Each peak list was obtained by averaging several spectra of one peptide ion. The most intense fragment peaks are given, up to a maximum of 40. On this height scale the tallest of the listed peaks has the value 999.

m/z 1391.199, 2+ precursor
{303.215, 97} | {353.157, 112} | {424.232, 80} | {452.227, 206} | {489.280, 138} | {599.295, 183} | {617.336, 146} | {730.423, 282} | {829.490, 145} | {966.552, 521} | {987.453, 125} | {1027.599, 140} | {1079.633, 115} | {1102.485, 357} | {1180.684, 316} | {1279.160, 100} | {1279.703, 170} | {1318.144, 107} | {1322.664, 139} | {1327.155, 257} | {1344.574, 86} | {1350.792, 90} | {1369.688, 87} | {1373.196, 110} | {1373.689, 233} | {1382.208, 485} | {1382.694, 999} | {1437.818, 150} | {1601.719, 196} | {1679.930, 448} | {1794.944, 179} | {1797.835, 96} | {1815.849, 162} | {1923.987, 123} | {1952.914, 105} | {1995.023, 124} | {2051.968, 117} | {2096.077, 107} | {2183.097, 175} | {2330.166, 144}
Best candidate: HSQVFSTAEDNQSAVTIHVLQGERK
Conf.: 0.99
Modifications: none | Calculated monoisotopic mass: 2780.3842 Da | Cleavages seen: 21 of 24
Identified fragments:
303.22 y_2
353.16 b_3
424.23 a_4
452.23 b_4
489.28 y_4
599.30 b_5
617.34 y_5
730.42 y_6
829.49 y_7
966.55 y_8
987.45 b_9
1079.63 y_9
1102.49 b_10
1180.68 y_10
1279.16 y_23²⁺
1318.14 b_24²⁺
1322.66 y_24²⁺
1344.57 b_12
1350.79 y_12
1382.21 p-H2O²⁺
1382.69 p-NH3²⁺
1437.82 y_13
1601.72 b_15
1679.93 y_15
1794.94 y_16
1797.84 b_17-H2O
1815.85 b_17
1923.99 y_17
1952.91 b_18
1995.02 y_18
2051.97 b_19
2096.08 y_19
2183.10 y_20
2330.17 y_21

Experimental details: The sample originates from Escherichia coli. Precursor fragmentation: HCD.